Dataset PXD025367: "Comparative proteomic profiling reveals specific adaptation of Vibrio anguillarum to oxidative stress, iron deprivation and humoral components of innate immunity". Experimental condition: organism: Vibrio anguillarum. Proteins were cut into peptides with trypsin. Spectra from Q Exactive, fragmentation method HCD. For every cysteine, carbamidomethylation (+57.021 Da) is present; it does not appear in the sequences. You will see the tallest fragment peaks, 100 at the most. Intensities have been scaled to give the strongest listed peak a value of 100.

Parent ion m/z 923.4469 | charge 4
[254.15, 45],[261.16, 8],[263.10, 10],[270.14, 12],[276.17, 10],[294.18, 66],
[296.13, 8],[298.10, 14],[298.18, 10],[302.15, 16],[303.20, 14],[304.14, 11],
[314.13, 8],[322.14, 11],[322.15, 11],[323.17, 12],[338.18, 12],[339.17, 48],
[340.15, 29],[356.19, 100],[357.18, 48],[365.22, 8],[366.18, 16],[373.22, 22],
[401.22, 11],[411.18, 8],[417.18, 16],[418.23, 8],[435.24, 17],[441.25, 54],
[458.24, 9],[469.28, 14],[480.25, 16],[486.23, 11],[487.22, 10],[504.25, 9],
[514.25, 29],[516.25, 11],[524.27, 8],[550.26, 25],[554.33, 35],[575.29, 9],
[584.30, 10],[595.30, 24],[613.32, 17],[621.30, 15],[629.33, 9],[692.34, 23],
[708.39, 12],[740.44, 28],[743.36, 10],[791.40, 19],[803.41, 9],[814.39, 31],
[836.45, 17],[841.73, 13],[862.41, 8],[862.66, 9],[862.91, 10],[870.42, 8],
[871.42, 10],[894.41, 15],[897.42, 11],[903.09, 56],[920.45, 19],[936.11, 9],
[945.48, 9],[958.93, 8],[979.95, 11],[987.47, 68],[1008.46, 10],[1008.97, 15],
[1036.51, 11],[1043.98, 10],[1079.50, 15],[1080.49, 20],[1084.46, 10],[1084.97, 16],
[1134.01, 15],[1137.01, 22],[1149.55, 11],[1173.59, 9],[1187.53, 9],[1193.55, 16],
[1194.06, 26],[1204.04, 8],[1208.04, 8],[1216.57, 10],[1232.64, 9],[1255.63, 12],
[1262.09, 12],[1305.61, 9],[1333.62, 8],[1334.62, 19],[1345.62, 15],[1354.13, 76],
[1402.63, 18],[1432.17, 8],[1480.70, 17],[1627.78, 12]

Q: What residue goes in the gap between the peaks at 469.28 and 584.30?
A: Gap 115.02: aspartate (D), residue mass 115.03.

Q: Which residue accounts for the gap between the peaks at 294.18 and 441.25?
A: A difference of 147.07 is observed; it matches phenylalanine (F), residue mass 147.07.

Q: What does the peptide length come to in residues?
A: Its length is 33 residues.

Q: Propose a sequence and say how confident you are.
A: NIQLDFPGVPSHLDAAVECPKGECNSDSVLFFK (99%)

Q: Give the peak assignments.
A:
- 294.18: y2
- 441.25: y3
- 554.33: y4
- 740.44: y6
- 1216.57: y10
- 1402.63: y12
- 1627.78: y14
- 814.39: y14 2+
- 894.41: y15 2+
- 958.93: y16 2+
- 1008.46: y17 2+
- 1043.98: y18 2+
- 1079.50: y19 2+
- 1137.01: y20 2+
- 1193.55: y21 2+
- 1262.09: y22 2+
- 841.73: y22 3+
- 1305.61: y23 2+
- 1354.13: y24 2+
- 903.09: y24 3+
- 936.11: y25 3+
- 1432.17: y26 2+
- 1480.70: y27 2+
- 987.47: y27 3+
- 356.19: b3
- 469.28: b4
- 584.30: b5
- 1173.59: b22 2+
- 276.17: y2-H2O
- 338.18: b3-H2O
- 339.17: b3-NH3
- 254.15: int PGV
- 261.16: int LF
- 263.10: int DF
- 302.15: int FPG
- 304.14: int PSH-H2O
- 322.15: int PSH
- 357.18: int QLD
- 366.18: int HLD
- 401.22: int FPGV
- 417.18: int DFPG
- 435.24: int PSHL
- 504.25: int QLDF
- 550.26: int PSHLD
- 575.29: int PGVPSH
- 621.30: int PSHLDA
- 1008.97: y17 2+ 13C
- 1194.06: y21 2+ 13C

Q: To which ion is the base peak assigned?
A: The ion at m/z 356.19 is b3, corresponding to the first 3 residues (NIQ), charge 1+.

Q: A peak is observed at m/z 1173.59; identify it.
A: m/z 1173.59 is identified as b22 2+, representing the first 22 residues (NIQLDFPGVPSHLDAAVECPKG), charge 2+.

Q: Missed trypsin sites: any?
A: 1 skipped, after K21.